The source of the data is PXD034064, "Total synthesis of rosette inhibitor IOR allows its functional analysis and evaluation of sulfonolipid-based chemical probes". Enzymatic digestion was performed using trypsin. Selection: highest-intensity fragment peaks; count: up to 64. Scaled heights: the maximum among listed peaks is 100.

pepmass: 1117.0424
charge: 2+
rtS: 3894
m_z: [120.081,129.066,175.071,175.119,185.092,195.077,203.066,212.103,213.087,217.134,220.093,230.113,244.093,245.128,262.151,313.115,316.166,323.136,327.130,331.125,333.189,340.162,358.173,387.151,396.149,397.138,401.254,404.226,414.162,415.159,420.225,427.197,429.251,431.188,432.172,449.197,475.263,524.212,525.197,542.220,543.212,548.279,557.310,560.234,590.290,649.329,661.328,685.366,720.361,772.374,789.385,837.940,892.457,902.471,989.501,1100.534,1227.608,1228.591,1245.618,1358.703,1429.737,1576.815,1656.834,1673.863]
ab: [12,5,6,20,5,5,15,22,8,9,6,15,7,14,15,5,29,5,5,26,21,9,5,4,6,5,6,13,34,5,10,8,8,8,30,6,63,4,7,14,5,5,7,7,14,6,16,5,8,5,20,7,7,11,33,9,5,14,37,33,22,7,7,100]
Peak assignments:
175.12,y1 +R
262.15,y2 +S
333.19,y3 +A
404.23,y4 +A
475.26,y5 +A
590.29,y6 +D
661.33,y7 +A
789.39,y8 +Q
902.47,y9 +L
989.50,y10 +S
1245.62,y12 +QQ
1358.70,y13 +L
1429.74,y14 +A
1576.82,y15 +F
1673.86,y16 +P
203.07,b2 +SD
331.13,b3 +Q
432.17,b4 +T
560.23,b5 +Q
245.13,y2-17
316.17,y3-17
1100.53,y11-17
1227.61,y12-18
1228.59,y12-17
1656.83,y16-17
892.46,y17-18(2+)
313.12,b3-18
414.16,b4-18
542.22,b5-18
175.07,a2
212.10,int. QT-18
230.11,int. QT
244.09,int. DQ
340.16,int. QTQ-18
358.17,int. QTQ
429.25,int. PFAL
557.31,int. PFALQ
685.37,int. PFALQQ
120.08,imm(F)
Potential peptides:
1) SDQTQPFALQQSLQADAAASR [0.99]
Modified residues: none | Elemental formula: C93H149N29O35 | Theoretical neutral mass: 2232.0771 Da | Error: -3.1 ppm | Matched intensity: 83% | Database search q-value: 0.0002 | Organism: Salpingoeca rosetta | Observed mass: 2232.070 Da | Order taken from the database: S1-D2